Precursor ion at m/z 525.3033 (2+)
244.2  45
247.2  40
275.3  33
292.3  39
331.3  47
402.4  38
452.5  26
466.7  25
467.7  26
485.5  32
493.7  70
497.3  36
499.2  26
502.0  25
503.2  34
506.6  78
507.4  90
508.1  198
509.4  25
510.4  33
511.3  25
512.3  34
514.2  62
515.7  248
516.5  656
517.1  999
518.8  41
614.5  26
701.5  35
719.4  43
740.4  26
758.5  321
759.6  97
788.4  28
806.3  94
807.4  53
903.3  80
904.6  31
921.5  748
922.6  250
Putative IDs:
1. KYGSVIASPK	99%
Modifications: none | Chemical formula: C48H80N12O14 | Intensity explained: 55% | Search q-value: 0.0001 | Residues the ladder does not order: G3-S4, V5-I6
Fragment assignments: 244.2 -> y2, 275.3 -> b2-17, 292.3 -> b2, 402.4 -> y4, 497.3 -> y5-18, 507.4 -> a5, 516.5 -> parent-18^2+, 614.5 -> y6, 719.4 -> b7, 758.5 -> y8, 759.6 -> y8 M+1, 788.4 -> b8-18, 806.3 -> b8, 807.4 -> b8 M+1, 903.3 -> b9, 921.5 -> y9, 922.6 -> y9 M+1

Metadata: Species in the dataset: Bathymodiolus thermophilus and Bathymodiolus azoricus. Conditions of this sample: material: gill tissue. Enzyme used for proteolysis: trypsin. Fragment m/z values are accurate only to about 0.5.